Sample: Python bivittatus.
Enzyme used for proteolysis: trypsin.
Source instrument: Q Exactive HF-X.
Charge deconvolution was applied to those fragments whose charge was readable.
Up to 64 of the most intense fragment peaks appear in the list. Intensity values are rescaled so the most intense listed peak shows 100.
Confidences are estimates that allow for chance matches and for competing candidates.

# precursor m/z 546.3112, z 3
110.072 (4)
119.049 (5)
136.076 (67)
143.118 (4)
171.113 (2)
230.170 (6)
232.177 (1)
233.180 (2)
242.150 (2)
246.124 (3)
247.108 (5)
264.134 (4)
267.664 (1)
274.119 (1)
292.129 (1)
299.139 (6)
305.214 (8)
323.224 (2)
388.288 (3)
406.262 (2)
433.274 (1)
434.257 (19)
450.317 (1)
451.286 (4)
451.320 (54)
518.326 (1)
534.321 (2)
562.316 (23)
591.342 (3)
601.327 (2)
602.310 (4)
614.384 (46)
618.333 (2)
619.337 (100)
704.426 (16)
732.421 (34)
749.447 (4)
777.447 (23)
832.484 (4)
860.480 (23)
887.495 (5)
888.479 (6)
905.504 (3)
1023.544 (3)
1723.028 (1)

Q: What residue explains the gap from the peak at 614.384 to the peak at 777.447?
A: The residue matching the gap of 163.063 is tyrosine (Y), residue mass 163.063.

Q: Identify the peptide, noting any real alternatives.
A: [+304.2071]-EQGLQYYK[+304.2071] (very high)

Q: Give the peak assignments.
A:
136.076 imm(Y)
143.118 internal GL-CO
171.113 internal GL
242.150 internal LQ
264.134 internal QY-CO
292.129 internal QY
305.214 intact tag
406.262 a1
434.257 b1
451.320 y1
534.321 a2
562.316 b2
591.342 a3
601.327 b3-H2O
602.310 b3-NH3
614.384 y2
619.337 b3
704.426 a4
732.421 b4
777.447 y3
832.484 a5
860.480 b5
887.495 y4-H2O
888.479 y4-NH3
905.504 y4
1023.544 b6

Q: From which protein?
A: Pyruvate dehydrogenase E1 component subunit alpha (PDHA1, A0A9F5N4L9), residues 4 to 11.

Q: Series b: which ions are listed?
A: b1, b2, b3, b4, b5 and b6.

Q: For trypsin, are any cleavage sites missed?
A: Missed cleavages: none.